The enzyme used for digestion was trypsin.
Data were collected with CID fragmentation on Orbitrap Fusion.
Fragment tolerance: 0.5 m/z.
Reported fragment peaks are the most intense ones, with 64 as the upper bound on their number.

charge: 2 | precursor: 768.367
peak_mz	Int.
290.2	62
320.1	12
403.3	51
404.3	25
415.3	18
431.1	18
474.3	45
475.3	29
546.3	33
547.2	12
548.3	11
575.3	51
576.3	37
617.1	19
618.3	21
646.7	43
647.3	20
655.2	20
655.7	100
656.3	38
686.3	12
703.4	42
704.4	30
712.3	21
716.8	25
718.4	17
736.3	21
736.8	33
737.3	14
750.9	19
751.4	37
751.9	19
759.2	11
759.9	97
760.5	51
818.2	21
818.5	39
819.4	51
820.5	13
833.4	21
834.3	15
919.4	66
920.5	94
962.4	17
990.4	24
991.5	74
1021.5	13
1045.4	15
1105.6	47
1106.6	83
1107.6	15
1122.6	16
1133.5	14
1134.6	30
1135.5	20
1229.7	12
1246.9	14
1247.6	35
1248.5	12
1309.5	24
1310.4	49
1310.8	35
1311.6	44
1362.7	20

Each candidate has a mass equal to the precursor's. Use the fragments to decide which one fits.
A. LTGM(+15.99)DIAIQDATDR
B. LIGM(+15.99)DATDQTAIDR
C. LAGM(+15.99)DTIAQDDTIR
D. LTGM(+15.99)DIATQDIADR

Candidate B.

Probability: 0.99
Peaks accounted for: y2+ = 290.2, y3+ = 403.3, y4+ = 474.3, y5+ = 575.3, y6+ = 703.4, y7+ = 818.5, y8+ = 919.4, y9+ = 990.4, y10+ = 1105.6, y12+ = 1309.5, y13++ = 712.3, b4+ = 431.1, b5+ = 546.3, b7+ = 718.4, b8+ = 833.4, b11+ = 1133.5, y6-NH3+ = 686.3, b10-NH3+ = 1045.4, precursor-H2O++ = 759.9, b5+ isotope = 547.2